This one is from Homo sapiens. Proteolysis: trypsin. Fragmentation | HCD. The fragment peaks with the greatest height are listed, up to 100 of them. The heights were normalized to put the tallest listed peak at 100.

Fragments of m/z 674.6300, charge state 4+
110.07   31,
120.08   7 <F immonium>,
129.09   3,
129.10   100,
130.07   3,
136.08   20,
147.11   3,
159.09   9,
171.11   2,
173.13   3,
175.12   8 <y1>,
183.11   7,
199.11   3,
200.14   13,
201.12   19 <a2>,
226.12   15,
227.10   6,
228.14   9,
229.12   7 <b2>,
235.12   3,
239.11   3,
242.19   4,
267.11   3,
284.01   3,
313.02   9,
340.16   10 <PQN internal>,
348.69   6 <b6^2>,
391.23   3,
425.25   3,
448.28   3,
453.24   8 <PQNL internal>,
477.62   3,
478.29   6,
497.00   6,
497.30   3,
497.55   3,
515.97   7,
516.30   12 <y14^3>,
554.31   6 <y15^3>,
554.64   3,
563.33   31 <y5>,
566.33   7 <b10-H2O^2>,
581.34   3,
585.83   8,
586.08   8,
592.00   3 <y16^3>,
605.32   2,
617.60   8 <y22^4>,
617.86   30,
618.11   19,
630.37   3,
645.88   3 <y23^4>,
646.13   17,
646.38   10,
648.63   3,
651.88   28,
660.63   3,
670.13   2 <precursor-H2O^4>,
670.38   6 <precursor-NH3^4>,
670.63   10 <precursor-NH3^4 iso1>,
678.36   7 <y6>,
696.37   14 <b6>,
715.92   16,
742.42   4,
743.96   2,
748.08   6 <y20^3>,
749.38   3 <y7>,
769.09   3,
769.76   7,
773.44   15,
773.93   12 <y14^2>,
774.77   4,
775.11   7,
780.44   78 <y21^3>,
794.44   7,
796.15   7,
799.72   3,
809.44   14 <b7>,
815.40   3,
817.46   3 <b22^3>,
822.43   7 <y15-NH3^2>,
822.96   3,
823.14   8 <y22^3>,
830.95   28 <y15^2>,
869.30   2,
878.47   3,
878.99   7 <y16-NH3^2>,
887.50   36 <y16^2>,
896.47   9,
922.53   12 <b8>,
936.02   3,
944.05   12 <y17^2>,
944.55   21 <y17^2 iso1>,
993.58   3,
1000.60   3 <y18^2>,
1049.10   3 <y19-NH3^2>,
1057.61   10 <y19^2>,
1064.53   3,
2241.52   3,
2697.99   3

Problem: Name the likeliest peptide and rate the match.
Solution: DLKPQNLLINEKGELKLADFGLAR
Certainty: 0.99